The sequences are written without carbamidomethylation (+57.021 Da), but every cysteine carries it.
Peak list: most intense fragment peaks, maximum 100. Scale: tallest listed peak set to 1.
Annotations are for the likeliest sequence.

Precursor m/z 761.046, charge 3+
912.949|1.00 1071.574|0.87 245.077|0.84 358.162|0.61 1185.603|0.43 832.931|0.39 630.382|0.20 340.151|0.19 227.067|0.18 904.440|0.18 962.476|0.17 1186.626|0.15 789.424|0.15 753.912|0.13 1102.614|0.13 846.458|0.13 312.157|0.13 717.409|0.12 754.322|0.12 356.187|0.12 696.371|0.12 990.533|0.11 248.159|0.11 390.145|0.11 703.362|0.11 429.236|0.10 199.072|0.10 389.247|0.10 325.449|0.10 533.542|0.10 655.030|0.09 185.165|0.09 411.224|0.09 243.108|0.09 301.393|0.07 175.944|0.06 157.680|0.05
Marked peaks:
248.159,y2
630.382,y6
717.409,y7
846.458,y8
1071.574,y10
1185.603,y11
753.912,y14++
789.424,y15++
832.931,y16++
912.949,y17++
962.476,y18++
245.077,b2
358.162,b3
904.440,y17-NH3++
227.067,b2-H2O
340.151,b3-H2O
390.145,CSAA internal
Peptide matches: {"EDLVCSAALHNPQESPATLTK": "99%"}
PTMs: only the fixed ones; Formula: C96H157N27O35S; Cleavages seen: 12 of 20; Protein match: Reticulon-4 (Rtn4, Q99P72); Protein positions: 315-335; Precursor neutral mass: 2280.116 Da; Residues whose order the peaks leave open: E1-D2, A8-H10, P12-Q13, P16-L19, T20-K21

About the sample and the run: The sample comes from Mus musculus. The sample: strain: F9; tumor type: teratocarcinoma; extract: membrane-enriched fraction. The digesting enzyme was trypsin. Data were collected with HCD fragmentation on Q Exactive.